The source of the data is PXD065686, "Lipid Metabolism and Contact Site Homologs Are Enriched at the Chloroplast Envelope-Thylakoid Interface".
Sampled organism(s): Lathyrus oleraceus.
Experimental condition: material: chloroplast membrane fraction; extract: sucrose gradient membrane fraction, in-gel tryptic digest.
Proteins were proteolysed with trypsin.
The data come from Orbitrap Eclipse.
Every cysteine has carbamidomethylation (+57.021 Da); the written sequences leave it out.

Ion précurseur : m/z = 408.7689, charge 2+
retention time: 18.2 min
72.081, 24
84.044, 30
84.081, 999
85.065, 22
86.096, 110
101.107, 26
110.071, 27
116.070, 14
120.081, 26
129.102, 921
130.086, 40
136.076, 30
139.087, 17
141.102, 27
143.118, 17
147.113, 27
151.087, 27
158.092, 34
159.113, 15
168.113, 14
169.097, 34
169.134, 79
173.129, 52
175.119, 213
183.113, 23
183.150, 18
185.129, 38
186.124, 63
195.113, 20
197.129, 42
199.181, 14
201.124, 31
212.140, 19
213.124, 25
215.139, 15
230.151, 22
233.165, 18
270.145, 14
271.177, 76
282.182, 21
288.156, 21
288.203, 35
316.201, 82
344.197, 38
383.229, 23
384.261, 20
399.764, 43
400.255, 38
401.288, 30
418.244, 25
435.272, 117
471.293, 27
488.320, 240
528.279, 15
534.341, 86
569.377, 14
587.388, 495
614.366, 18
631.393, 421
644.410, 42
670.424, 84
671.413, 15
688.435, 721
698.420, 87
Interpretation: KTVSLLR
Estimated confidence: very strong
Mods: none
Mass error: +0.4 ppm
Intensity explained: 56%
Bond coverage: 6 of 6
Order not fixed by the main ion series: none
Fragment matches: 72.081 -> immonium V; 84.081 -> immonium K-NH3; 86.096 -> immonium L/I; 101.107 -> a1; 158.092 -> y1-NH3; 175.119 -> y1; 212.140 -> b2-H2O; 213.124 -> b2-NH3; 230.151 -> b2; 270.145 -> internal TVS-H2O; 271.177 -> y2-NH3; 288.156 -> internal TVS; 288.203 -> y2; 384.261 -> y3-NH3; 399.764 -> prec-H2O++; 400.255 -> prec-NH3++; 401.288 -> y3; 471.293 -> y4-NH3; 488.320 -> y4; 569.377 -> y5-H2O; 587.388 -> y5; 670.424 -> y6-H2O; 671.413 -> y6-NH3; 688.435 -> y6